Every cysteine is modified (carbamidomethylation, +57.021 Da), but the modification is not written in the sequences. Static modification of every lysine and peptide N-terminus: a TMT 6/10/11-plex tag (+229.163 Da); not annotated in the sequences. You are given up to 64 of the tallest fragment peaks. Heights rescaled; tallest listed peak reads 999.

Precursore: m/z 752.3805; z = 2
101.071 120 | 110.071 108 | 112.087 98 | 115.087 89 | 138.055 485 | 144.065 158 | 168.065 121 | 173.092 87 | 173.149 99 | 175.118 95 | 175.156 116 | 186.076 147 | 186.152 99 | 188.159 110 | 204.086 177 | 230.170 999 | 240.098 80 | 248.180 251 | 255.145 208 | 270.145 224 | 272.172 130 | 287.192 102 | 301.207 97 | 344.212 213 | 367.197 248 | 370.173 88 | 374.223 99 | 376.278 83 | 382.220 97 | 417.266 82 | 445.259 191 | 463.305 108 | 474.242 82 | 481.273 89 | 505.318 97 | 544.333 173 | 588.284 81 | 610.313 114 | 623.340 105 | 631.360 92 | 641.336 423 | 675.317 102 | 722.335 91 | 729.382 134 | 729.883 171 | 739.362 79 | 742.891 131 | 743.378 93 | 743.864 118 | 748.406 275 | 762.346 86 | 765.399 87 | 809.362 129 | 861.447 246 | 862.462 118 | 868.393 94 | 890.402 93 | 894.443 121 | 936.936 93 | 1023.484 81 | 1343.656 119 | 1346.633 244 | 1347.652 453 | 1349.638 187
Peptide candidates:
- NHEEEMKE	80%
Observed mass: 1502.746 Da
Interpreted peaks: 110.071 imm(H), 230.170 whole tag, 344.212 b1, 481.273 b2, 505.318 y2, 610.313 b3, 722.335 b4-NH3, 739.362 b4, 743.378 prec-H2O^2+, 743.864 prec-NH3^2+, 765.399 y4, 868.393 b5, 894.443 y5, 1023.484 y6

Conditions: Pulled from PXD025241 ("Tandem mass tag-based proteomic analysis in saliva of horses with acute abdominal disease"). Sample species: Equus caballus. The study asks how the salivary proteome of horses changes with acute abdominal disease, to find possible biomarkers. Saliva from diseased horses and healthy horses was labelled with TMT 6-plex and run in multiplexed sets, each containing a pooled internal standard. Recorded for this sample: material: saliva; mixed conditions: acute abdominal disease and healthy horses with pooled internal standard. The proteins underwent trypsin digestion. The peptides were measured on Q Exactive Plus.